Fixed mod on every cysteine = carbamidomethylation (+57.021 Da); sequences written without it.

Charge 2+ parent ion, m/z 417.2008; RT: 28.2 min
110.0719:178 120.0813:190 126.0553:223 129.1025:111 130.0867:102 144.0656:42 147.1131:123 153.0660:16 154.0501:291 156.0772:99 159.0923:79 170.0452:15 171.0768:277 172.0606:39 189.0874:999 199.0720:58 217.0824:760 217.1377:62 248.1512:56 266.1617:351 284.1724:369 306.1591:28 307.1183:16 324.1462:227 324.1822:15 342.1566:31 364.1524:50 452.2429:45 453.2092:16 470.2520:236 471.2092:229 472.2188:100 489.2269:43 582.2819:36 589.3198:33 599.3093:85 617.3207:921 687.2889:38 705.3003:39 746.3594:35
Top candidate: SEFWHK, firm, 99%
Mods: none
Calculated monoisotopic mass: 832.3868 Da
Error: +0.3 ppm
Stretches of unproven order: none
Labelled peaks: 110.07 = H immonium, 120.08 = F immonium, 129.10 = y1-18, 130.09 = y1-17, 147.11 = y1, 159.09 = W immonium, 189.09 = a2, 199.07 = b2-18, 217.08 = b2, 266.16 = y2-18, 284.17 = y2, 324.15 = internal WH, 364.15 = b3, 452.24 = y3-18, 470.25 = y3, 599.31 = y4-18, 617.32 = y4, 687.29 = b5, 746.36 = y5

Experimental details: Organism(s): Homo sapiens. Peptides were generated by digestion with trypsin. Spectra were acquired by HCD fragmentation.